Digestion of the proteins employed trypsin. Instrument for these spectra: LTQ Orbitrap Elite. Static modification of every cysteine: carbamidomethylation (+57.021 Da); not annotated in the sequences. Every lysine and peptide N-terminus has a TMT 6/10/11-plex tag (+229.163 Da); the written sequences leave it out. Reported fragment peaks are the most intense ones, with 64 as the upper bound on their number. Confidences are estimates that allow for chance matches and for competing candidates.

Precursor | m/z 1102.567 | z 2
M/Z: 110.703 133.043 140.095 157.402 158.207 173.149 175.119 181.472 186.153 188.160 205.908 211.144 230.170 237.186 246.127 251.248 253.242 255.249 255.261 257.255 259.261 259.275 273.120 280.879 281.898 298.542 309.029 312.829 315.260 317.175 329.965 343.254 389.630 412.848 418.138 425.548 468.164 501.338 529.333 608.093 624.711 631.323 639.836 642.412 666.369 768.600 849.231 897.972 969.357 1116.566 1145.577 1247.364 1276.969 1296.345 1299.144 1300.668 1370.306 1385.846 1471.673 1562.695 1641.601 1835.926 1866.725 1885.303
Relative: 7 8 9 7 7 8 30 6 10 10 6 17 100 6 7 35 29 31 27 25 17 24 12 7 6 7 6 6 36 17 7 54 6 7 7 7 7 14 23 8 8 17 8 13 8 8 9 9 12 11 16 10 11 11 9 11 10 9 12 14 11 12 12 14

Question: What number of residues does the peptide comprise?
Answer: Peptide length = 16 residues.

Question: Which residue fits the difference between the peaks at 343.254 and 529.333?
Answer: Measured gap 186.079 versus residue mass 186.079: a match to tryptophan (W).

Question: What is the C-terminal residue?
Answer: It is arginine (R).

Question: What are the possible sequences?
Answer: LWLCQEGLACLPLMDR (confidence 99%)

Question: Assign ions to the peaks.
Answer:
230.17 tag ion
343.25 b1
315.26 a1
175.12 y1
529.33 b2
631.32 y5
1145.58 y10
501.34 a2
1562.70 y13
642.41 b3
273.12 y2-NH3
1116.57 b7
1300.67 b9
133.04 imm. C(cam)
418.14 internal-CQE